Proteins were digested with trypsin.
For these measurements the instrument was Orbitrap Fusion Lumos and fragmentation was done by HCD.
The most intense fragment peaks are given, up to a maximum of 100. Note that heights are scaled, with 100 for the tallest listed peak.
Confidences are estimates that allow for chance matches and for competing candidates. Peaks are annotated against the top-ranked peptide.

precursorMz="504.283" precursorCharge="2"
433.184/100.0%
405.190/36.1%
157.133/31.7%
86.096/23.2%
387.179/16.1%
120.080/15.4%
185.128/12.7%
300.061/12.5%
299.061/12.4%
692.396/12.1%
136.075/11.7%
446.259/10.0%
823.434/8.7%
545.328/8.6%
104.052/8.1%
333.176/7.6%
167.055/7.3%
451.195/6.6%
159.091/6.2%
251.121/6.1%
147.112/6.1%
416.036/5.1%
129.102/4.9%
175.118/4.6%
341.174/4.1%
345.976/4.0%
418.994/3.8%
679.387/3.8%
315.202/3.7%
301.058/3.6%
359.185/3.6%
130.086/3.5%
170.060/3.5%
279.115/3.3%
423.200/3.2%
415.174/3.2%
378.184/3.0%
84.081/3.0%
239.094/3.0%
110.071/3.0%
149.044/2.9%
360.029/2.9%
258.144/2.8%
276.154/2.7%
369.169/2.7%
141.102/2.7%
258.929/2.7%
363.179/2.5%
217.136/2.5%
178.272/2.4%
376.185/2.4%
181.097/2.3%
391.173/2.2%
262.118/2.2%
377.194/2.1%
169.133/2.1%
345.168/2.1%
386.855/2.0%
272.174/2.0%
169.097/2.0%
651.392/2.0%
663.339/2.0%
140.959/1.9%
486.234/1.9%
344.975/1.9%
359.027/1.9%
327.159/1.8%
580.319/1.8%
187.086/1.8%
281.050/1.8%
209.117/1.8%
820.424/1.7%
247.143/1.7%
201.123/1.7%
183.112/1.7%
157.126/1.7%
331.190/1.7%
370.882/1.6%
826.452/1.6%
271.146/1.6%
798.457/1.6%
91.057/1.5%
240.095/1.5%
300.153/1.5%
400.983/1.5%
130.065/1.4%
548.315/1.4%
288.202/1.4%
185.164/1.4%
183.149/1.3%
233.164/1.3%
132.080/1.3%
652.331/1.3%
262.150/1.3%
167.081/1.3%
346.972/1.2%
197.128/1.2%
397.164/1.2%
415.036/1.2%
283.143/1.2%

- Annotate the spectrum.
  y1 +K = 147.112, y2 +E = 276.154, y3 +G = 333.176, y4 +L = 446.259, y5 +V = 545.328, y6 +F = 692.396, y7 +M = 823.434, b2 +AL = 185.128, y1-H2O = 129.102, y1-NH3 = 130.086, y2-H2O = 258.144, a2 = 157.133, int. LGE = 300.153, int. MFV = 378.184, immonium K-NH3 = 84.081, immonium L/I = 86.096, immonium M = 104.052, immonium F = 120.080

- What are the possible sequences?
  ALMFVLGEK
How sure: firm, 99%
Other contenders: -